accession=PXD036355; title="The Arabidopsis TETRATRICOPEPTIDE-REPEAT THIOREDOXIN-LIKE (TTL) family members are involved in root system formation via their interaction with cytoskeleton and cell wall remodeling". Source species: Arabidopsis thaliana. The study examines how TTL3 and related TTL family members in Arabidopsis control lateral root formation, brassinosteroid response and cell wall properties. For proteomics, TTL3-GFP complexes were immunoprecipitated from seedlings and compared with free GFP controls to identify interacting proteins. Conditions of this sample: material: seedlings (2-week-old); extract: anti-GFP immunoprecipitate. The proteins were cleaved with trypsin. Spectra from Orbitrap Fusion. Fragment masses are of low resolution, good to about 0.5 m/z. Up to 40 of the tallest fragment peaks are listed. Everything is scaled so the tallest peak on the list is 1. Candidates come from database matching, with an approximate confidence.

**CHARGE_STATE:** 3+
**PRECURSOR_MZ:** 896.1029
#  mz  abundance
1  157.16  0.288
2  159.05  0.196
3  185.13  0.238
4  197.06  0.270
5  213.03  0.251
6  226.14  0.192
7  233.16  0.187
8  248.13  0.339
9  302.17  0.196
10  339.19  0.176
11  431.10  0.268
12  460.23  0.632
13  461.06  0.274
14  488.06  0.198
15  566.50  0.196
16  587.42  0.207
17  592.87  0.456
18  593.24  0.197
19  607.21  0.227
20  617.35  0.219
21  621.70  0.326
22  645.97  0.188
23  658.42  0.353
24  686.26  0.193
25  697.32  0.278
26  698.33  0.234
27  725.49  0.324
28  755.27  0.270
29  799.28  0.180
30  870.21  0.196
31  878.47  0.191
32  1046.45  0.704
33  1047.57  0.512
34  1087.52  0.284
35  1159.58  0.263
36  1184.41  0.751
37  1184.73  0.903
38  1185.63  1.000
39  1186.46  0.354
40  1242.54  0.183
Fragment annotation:
ion	m/z
y2 +TK	248.13
y4 +PD	460.23
y5 +F	607.21
y9	1087.52
y10 +P	1184.73
y10++	592.87
y15++	878.47
b3 +[Carbamidomethyl]-YPI	431.10
b4 +G	488.06
b5 +V	587.42
b6 +A	658.42
b10	1046.45
b11 +I	1159.58
b12-H2O	1242.54
b12-H2O++	621.70
b13-H2O++	686.26
b10 isotope	1047.57
Candidate: [Carbamidomethyl]-YPIGVASEGDITELPGFEFFPDTK [0.70]
Neutral mass: 2685.287 Da